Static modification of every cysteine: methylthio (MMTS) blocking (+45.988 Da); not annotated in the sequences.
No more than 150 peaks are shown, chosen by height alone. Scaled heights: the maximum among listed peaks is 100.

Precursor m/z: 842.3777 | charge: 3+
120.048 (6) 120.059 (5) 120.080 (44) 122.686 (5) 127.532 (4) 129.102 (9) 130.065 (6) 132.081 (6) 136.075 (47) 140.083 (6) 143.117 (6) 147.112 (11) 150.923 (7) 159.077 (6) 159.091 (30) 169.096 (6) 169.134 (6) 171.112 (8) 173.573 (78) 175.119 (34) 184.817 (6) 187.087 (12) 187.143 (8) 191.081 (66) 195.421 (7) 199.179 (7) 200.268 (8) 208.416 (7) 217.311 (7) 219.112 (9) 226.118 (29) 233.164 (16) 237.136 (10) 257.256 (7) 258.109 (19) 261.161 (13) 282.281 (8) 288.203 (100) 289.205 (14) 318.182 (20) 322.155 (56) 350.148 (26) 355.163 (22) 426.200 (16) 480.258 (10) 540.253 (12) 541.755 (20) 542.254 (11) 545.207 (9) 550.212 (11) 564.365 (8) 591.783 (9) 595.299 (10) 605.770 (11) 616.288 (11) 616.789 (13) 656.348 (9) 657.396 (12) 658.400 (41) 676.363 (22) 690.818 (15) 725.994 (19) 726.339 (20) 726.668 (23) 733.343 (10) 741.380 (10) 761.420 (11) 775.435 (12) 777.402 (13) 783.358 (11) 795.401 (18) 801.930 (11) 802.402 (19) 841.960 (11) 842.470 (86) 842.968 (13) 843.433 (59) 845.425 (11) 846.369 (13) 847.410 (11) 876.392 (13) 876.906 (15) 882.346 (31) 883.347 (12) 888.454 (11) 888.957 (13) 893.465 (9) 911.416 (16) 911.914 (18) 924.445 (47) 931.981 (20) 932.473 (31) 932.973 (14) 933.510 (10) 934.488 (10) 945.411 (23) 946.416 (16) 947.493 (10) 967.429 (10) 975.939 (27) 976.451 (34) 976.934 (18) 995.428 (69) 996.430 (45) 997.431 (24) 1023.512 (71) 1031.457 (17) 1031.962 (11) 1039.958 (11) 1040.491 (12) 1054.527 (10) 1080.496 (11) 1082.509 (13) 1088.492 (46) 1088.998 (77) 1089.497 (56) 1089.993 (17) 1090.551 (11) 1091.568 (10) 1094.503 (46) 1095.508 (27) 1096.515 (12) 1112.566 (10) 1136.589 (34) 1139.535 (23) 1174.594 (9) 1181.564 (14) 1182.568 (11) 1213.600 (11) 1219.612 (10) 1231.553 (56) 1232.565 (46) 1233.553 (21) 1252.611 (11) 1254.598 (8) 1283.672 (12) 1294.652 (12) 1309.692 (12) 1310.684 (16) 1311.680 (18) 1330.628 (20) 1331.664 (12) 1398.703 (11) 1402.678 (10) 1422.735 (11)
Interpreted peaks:
y1	175.119
y2	288.203
y6	733.343
y7	882.346
y8	995.428
y9	1094.503
y10	1231.553
y10²⁺	616.288
y11	1330.628
y16²⁺	911.416
y17²⁺	975.939
y18²⁺	1039.958
y19²⁺	1088.492
y19³⁺	725.994
b2	350.148
y17-NH3²⁺	967.429
y18-NH3²⁺	1031.457
b16-NH3²⁺	945.411
a2	322.155
internal EAG	258.109
internal PQE	355.163
internal PQEA	426.200
Y immonium	136.075
W immonium	159.091
y2 iso1	289.205
y10²⁺ iso1	616.789
y7 iso1	883.347
y16²⁺ iso1	911.914
y8 iso1	996.430
y8 iso2	997.431
y18-NH3²⁺ iso1	1031.962
y19²⁺ iso1	1088.998
y19²⁺ iso2	1089.497
y19²⁺ iso3	1089.993
y9 iso1	1095.508
y9 iso2	1096.515
y10 iso1	1232.565
Peptide call: YWPQEAGEYAVHVLCNSEDIR
Conf.: 0.99
Modified residues: only the fixed ones
Molecular formula: C111H161N29O35S2
Calculated monoisotopic mass: 2524.1151 Da
Matched intensity: 40%
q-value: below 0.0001
From protein: Filamin-A (Flna, Q8BTM8)
Location: 635-655
Neutral mass: 2524.111 Da
Stretches of unproven order: Y1-W2, A6-A10, N16-D19

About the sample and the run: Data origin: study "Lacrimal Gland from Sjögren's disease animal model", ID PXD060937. The sample analysed here came from Mus musculus. The sample: material: lacrimal gland; strain: NOR/LtJ (NOD-derived); health: Sjögren's disease model (dry eye); time: 38 weeks of age; extract: urea lysate, S-Trap tryptic digest. Peptides were produced with trypsin as the protease. Recorded with HCD fragmentation (instrument: Orbitrap Fusion ETD).